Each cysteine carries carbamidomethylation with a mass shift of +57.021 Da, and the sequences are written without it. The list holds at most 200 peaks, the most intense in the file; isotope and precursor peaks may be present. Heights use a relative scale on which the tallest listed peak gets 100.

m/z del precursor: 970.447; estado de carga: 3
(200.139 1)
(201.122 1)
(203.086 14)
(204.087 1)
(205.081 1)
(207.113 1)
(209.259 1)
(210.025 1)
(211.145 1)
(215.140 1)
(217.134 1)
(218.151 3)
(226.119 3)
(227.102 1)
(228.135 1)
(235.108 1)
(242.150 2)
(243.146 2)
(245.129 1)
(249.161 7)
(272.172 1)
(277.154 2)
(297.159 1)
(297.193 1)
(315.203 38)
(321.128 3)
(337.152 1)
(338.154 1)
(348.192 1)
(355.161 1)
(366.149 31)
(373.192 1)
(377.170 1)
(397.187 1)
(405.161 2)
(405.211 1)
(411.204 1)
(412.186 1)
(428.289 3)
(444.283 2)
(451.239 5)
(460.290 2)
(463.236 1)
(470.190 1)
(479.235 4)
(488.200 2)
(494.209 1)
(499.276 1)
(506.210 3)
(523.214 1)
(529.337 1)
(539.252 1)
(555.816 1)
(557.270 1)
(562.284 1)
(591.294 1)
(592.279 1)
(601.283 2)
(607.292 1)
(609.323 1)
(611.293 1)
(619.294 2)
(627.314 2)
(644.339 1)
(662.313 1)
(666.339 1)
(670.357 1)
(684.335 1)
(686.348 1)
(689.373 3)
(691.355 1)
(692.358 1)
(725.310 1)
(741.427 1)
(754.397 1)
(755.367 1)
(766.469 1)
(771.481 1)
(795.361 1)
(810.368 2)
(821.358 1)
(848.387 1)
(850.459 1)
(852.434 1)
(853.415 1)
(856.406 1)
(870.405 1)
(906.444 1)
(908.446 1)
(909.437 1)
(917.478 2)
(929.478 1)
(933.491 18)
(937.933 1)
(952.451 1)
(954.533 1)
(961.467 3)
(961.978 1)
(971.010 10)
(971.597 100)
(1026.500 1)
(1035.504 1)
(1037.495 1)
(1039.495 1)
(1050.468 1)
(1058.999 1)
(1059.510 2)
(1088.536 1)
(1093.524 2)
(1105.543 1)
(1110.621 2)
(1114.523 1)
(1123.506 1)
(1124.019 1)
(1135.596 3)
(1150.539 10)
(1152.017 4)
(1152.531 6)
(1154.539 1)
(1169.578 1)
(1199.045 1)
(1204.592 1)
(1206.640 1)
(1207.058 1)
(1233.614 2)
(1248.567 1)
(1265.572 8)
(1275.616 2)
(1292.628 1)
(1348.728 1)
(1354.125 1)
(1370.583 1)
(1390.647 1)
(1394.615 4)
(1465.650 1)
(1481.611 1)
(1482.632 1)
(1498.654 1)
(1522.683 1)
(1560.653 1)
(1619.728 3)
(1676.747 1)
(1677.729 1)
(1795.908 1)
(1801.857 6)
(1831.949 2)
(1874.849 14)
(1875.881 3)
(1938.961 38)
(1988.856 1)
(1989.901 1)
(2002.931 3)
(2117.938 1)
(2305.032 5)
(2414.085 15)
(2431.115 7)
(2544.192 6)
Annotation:
200.139  y2-H2O
201.122  y2-NH3
203.086  b2
204.087  b2 iso1
207.113  AY-CO internal
211.145  IP internal
215.140  TI internal
217.134  PF-CO internal
218.151  y2
226.119  PGA internal
235.108  AY internal
242.150  IQ internal
243.146  NK internal
245.129  PF internal
249.161  YI-CO internal
277.154  YI internal
297.193  y3-H2O
315.203  y3
338.154  a3
348.192  AYI internal
355.161  PGAE internal
366.149  b3
405.161  CPF internal
428.289  y4
451.239  a4
470.190  PGAED internal
479.235  b4
506.210  PFCT internal
529.337  y5
607.292  b5
619.294  PFCTI internal
689.373  y6
810.368  y15^2
933.491  y8
937.933  y18^2
1035.504  b9
1058.999  y20^2
1059.510  y20^2 iso1
1093.524  y9
1150.539  y10
1207.058  y23-H2O^2
1265.572  y11
1354.125  y25^2
1394.615  y12
1465.650  y13
1522.683  y14
1619.728  y15
1676.747  y16
1874.849  y18
2002.931  y19
2414.085  y23-NH3
2431.115  y23
2544.192  y24
First choice: MAYIQGENKPTGPGAEDGCPFCTIPAK
How sure: very high, 99%
Could also be: none
Modifications: only the fixed ones | Elemental formula: C125H193N33O41S3 | Calculated monoisotopic mass: 2908.3194 Da | Intensity explained: 48% | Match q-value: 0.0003 | From protein: AP-4-A phosphorylase (SRIMR7_34150, A0ABY3ZAV0) | Taxon: Streptomyces rimosus | Neutral mass: 2908.319 Da | Order taken from the database: M1-A2, G6-E7, P10-T11, P20-F21, A26-K27

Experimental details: This sample is of Streptomyces rimosus subsp. rimosus origin. Experimental condition: material: cells. Protease used: trypsin. What were the spectra measured on? Q Exactive HF. Fragment peaks have been charge-reduced to 1+ wherever their charge could be determined.